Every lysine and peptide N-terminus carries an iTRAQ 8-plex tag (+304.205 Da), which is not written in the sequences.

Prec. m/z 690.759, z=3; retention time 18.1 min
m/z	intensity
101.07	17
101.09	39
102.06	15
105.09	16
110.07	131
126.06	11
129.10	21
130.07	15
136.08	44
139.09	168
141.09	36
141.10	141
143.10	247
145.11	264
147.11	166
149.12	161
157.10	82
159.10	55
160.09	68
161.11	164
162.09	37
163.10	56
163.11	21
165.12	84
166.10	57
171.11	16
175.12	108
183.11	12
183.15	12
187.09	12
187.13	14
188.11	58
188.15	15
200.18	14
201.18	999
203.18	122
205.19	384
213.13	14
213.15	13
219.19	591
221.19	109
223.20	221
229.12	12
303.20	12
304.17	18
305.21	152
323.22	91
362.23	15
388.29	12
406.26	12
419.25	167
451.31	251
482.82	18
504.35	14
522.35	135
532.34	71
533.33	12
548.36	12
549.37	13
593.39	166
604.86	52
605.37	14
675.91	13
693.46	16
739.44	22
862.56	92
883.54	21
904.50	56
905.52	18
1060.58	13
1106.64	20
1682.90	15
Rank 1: NLKEDGLVAAK (0.99)
Mods: only the fixed ones; Calculated monoisotopic mass: 2069.2613 Da; Explained intensity: 18%; Bonds covered: 7 of 10; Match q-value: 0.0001; From protein: Guanine nucleotide-binding protein G(o) subunit alpha (A0A3Q1EXH1); Stretches of unproven order: E4-D5, G6-V8
Peaks accounted for:
451.31,y1 +K
522.35,y2 +A
593.39,y3 +A
862.56,y6 +GLV
1106.64,y8 +ED
419.25,b1 +N
532.34,b2 +L
482.82,b3++ +K
604.86,b5++ +ED
739.44,b8++ +GLV
504.35,a2
102.06,imm. E
305.21,cleaved tag

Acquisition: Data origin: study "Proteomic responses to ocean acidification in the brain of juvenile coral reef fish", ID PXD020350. The sample is from Acanthochromis polyacanthus. Sample details: material: whole brain; time: juvenile, 5 weeks old; extract: protein, tryptic peptides, SCX fractionated; mixed channels: control and elevated CO2 (short-term, long-term, inter-generational) for sensitive and tolerant parental phenotypes. The protease here was trypsin. Data were collected on Q Exactive HF.